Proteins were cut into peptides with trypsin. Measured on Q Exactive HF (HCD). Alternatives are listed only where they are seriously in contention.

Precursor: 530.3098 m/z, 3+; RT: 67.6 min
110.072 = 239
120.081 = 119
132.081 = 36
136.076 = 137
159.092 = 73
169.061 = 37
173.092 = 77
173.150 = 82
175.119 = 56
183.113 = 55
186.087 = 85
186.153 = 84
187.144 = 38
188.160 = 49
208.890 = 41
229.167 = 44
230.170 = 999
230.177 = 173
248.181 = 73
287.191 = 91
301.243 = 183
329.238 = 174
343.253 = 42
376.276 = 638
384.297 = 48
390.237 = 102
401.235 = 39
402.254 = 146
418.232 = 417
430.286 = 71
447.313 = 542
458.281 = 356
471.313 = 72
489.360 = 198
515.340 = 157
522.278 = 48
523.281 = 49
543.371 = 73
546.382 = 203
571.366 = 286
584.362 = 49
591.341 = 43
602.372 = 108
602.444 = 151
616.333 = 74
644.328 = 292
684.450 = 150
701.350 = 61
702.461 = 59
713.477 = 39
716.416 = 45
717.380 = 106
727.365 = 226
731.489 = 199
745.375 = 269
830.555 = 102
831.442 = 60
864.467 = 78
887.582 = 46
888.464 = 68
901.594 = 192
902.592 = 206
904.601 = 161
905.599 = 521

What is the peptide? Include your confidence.
(+229.16)-GMPETLGQVAK(+229.16) (confident)

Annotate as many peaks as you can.
  376.276 y1
  447.313 y2
  546.382 y3
  287.191 b1
  418.232 b2
  644.328 b4
  745.375 b5
  430.286 y2-NH3
  727.365 b5-H2O
  390.237 a2
  616.333 a4
  717.380 a5
  230.170 cleaved tag